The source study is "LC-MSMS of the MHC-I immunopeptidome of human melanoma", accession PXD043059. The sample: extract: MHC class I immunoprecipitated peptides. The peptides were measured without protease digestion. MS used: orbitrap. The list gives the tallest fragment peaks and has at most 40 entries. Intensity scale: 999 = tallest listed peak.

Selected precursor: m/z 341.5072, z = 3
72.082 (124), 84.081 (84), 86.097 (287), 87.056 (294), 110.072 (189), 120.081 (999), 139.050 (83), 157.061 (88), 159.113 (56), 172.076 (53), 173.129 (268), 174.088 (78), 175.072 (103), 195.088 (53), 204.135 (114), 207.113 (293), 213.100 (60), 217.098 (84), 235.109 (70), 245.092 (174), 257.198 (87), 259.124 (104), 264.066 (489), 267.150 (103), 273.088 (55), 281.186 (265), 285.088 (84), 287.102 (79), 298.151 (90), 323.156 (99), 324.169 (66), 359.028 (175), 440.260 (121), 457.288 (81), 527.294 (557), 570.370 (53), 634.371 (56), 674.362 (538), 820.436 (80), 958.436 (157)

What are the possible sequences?
NSFFSVHGK - 95%

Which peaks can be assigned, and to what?
120.081 = imm(F), 527.294 = y5+, 674.362 = y6+, 87.056 = a1+, 207.113 = internal SF-CO, 110.072 = imm(H), 72.082 = imm(V), 440.260 = y4+, 204.135 = y2+, 84.081 = imm(K-NH3), 217.098 = internal SF-H2O, 174.088 = a2+, 235.109 = internal SF, 324.169 = y3-NH3+, 195.088 = internal HG

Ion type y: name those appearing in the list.
y2, y4, y5 and y6.

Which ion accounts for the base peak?
m/z 120.081 is labelled imm(F), which refers to the immonium ion of phenylalanine.

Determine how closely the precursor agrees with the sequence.
m/z calculated: 341.5067. Resulting error: +1.6 ppm.